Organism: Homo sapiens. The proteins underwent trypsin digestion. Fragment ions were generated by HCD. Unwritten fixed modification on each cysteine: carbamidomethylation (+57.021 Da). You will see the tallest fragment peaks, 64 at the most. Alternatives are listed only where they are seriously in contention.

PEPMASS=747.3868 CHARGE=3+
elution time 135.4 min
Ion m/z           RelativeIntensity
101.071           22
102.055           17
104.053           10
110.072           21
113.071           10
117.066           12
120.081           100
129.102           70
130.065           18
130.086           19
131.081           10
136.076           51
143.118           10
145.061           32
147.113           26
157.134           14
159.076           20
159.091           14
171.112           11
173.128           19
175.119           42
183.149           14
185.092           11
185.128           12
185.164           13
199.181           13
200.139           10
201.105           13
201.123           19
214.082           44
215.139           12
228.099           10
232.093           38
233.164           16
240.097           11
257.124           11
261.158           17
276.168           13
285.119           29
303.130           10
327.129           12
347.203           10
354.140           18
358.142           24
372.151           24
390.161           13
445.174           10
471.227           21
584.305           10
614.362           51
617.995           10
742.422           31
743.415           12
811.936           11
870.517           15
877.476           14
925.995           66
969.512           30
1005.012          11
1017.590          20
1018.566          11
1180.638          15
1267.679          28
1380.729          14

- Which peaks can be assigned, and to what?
  imm(Q) at 101.071 | imm(E) at 102.055 | imm(M) at 104.053 | a2 at 117.066 | imm(F) at 120.081 | int(SA-CO) at 131.081 | imm(Y) at 136.076 | int(VA-CO) at 143.118 | b2 at 145.061 | int(SA) at 159.076 | int(VA) at 171.112 | int(LS-CO) at 173.128 | y1 at 175.119 | int(SP) at 185.092 | int(LS) at 201.123 | b3-H2O at 214.082 | b3 at 232.093 | y2 at 276.168 | b4-H2O at 285.119 | b4 at 303.130 | y3 at 347.203 | int(PME) at 358.142 | b5-H2O at 372.151 | b5 at 390.161 | int(SPME) at 445.174 | int(PMEL) at 471.227 | y6 at 614.362 | y7 at 742.422 | y14^2 at 811.936 | y8 at 870.517 | y15^2 at 877.476 | y16^2 at 925.995 | y17^2 at 969.512 | y9 at 1017.590 | y10 at 1180.638 | y11 at 1267.679

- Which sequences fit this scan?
  SGSASPMELLSYFKQPVAATR, probability 99%

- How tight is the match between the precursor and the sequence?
  Against the calculated m/z of 747.3842, the error is +3.5 ppm.

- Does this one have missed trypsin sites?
  The missed-cleavage count is 1, with no cut after K14.